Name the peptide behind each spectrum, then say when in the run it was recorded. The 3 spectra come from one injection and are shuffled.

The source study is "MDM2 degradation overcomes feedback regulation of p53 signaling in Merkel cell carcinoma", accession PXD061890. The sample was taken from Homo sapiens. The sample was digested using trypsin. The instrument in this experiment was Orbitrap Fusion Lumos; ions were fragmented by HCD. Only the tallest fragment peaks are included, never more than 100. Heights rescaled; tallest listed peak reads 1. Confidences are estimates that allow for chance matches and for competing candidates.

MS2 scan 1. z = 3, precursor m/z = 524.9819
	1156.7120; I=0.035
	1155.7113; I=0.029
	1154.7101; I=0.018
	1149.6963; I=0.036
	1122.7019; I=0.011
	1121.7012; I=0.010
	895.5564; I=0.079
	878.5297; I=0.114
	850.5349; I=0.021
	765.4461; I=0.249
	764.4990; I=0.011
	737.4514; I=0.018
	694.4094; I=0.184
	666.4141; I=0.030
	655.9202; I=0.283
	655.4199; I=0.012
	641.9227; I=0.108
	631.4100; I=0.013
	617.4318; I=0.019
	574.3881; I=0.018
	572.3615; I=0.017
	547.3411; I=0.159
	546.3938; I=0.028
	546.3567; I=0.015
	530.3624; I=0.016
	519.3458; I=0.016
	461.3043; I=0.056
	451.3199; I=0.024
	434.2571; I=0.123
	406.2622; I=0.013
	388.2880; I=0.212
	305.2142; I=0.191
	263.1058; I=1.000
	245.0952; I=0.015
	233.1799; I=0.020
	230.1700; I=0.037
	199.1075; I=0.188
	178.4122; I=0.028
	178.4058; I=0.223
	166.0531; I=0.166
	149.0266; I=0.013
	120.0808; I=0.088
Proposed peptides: {"(tmtpro)-ELFALK(tmtpro)PM(ox)": "99%"}
Labelled peaks:
y1+ 166.0531
y2+ 263.1058
b1+ 434.2571
b2+ 547.3411
b3+ 694.4094
b4+ 765.4461
b5+ 878.5297
b6++ 655.9202
y2-CH4SO+ 199.1075
y2-H2O+ 245.0952
y3-CH4SO+ 631.4100
a1+ 406.2622
a2+ 519.3458
a3+ 666.4141
a4+ 737.4514
a5+ 850.5349
K(tmtpro)P internal 530.3624
LK(tmtpro) internal 546.3938
ALK(tmtpro) internal 617.4318
FALK(tmtpro) internal 764.4990
Imm-F 120.0808
tag ion 305.2142
RT: 53.2 min

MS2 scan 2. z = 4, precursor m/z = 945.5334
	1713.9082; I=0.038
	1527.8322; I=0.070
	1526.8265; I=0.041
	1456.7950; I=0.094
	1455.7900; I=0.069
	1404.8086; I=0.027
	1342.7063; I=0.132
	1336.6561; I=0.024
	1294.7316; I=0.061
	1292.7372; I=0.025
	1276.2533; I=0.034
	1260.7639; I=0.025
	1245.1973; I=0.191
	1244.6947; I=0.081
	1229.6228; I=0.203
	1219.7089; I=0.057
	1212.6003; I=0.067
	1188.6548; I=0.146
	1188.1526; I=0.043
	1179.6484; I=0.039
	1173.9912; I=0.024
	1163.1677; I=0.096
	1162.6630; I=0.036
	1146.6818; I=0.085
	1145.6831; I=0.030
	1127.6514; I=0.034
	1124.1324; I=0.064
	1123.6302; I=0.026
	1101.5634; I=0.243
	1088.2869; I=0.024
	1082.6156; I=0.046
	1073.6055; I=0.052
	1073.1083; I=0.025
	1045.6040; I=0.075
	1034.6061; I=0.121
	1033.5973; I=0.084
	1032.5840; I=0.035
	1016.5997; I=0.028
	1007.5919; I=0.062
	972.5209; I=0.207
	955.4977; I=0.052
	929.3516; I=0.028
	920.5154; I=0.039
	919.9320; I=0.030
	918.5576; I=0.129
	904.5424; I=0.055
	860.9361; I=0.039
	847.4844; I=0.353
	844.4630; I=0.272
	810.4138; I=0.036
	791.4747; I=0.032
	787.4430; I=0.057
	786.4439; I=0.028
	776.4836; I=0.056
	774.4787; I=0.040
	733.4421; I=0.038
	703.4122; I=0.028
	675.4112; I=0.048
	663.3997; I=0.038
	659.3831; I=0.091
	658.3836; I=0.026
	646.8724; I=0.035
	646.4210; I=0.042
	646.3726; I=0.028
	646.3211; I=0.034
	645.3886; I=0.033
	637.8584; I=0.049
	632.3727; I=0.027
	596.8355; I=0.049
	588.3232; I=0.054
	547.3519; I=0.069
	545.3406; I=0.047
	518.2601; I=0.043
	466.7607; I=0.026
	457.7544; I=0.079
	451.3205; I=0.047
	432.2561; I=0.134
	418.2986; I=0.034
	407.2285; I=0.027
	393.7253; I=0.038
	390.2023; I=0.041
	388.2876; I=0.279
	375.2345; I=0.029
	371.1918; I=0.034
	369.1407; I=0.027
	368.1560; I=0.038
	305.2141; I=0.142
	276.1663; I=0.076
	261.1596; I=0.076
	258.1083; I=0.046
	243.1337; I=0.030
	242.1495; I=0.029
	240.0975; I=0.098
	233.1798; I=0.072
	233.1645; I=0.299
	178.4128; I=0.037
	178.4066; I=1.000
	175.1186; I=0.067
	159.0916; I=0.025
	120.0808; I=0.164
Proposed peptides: {"FLEQQNK(tmtpro)VLETK(tmtpro)WALLQEQGQNLGVTR": "99%"}
Labelled peaks:
y1+ 175.1186
y2+ 276.1663
y3+ 375.2345
y4+ 432.2561
y5+ 545.3406
y6+ 659.3831
y7+ 787.4430
y8+ 844.4630
y9+ 972.5209
y10+ 1101.5634
y11+ 1229.6228
y12+ 1342.7063
y13+ 1455.7900
y14+ 1526.8265
y16++ 1073.1083
y17++ 1123.6302
y18++ 1188.1526
y19++ 1244.6947
b2+ 261.1596
b3+ 390.2023
b4+ 518.2601
b5+ 646.3211
b7++ 596.8355
b8++ 646.3726
b9+ 1404.8086
b14++ 1162.6630
y9-NH3+ 955.4977
y11-NH3+ 1212.6003
y18-NH3++ 1179.6484
b7-NH3++ 588.3232
b8-NH3++ 637.8584
a2+ 233.1645
LEQ internal 371.1918
ETK(tmtpro)-H2O internal 645.3886
NK(tmtpro)V internal 646.4210
ETK(tmtpro) internal 663.3997
QNK(tmtpro) internal 675.4112
QNK(tmtpro)V internal 774.4787
LETK(tmtpro) internal 776.4836
TK(tmtpro)WA internal 791.4747
Imm-F 120.0808
Imm-W 159.0916
tag ion 305.2141
b8++ isotope 646.8724
y16++ isotope 1073.6055
y17++ isotope 1124.1324
b14++ isotope 1163.1677
y19++ isotope 1245.1973
y13+ isotope 1456.7950
y14+ isotope 1527.8322
RT: 72.8 min

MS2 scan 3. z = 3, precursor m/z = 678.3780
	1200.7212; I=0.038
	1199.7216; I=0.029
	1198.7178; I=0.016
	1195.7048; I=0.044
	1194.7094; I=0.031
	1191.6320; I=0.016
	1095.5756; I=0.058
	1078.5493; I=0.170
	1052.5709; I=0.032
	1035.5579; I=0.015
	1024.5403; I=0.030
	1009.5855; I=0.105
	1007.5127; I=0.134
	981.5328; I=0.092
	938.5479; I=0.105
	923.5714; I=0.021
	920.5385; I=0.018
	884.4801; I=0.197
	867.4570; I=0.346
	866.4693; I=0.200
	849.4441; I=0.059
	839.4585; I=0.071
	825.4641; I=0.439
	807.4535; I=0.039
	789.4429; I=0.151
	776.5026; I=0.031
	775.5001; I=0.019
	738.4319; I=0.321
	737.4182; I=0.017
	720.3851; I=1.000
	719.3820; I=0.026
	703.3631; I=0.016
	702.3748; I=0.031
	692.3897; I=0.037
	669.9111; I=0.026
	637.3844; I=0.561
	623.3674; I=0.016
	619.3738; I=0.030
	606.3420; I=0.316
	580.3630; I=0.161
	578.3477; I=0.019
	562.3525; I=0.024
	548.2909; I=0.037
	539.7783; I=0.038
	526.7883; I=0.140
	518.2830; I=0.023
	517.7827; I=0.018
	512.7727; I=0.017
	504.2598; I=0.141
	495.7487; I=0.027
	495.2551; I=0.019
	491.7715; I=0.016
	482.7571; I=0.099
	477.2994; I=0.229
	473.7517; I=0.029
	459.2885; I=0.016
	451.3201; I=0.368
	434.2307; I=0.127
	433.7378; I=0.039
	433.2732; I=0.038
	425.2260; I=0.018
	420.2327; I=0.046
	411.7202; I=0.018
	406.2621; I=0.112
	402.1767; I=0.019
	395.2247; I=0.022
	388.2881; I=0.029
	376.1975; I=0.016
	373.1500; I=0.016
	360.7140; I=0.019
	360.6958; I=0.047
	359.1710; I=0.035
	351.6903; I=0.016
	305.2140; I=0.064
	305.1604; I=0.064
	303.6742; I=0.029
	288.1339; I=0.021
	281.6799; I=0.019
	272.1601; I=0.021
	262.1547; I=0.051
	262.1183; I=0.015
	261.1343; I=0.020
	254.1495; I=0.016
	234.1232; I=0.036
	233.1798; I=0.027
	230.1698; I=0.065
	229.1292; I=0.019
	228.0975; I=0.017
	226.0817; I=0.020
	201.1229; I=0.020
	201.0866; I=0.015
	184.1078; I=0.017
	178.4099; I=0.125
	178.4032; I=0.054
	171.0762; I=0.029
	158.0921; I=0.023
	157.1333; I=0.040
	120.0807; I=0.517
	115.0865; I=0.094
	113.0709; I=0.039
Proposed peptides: {"(tmtpro)-TAENFR(cit)ALSTGEK(tmtpro)": "90%"}
Labelled peaks:
y1+ 451.3201
y2+ 580.3630
y3+ 637.3844
y4+ 738.4319
y5+ 825.4641
y6+ 938.5479
y7+ 1009.5855
b1+ 406.2621
b2+ 477.2994
b3+ 606.3420
b4+ 720.3851
b5+ 867.4570
b6+ 1024.5403
b6++ 512.7727
b7+ 1095.5756
b7++ 548.2909
y2-H2O+ 562.3525
y2-H2O++ 281.6799
y3-H2O+ 619.3738
y4-H2O++ 360.7140
y5-H2O+ 807.4535
y6-H2O+ 920.5385
b2-H2O+ 459.2885
b4-H2O+ 702.3748
b4-NH3+ 703.3631
b5-H2O+ 849.4441
b6-NH3+ 1007.5127
b6-NH3++ 504.2598
b7-NH3+ 1078.5493
b7-NH3++ 539.7783
b8-NH3+ 1191.6320
a3+ 578.3477
a4+ 692.3897
a5+ 839.4585
AE internal 201.0866
LS internal 201.1229
R(cit)A internal 229.1292
NF-CO internal 234.1232
ALS-H2O internal 254.1495
NF internal 262.1183
ALS internal 272.1601
FR(cit) internal 305.1604
FR(cit)A internal 376.1975
Imm-F 120.0807
tag ion 305.2140
RT: 28.5 min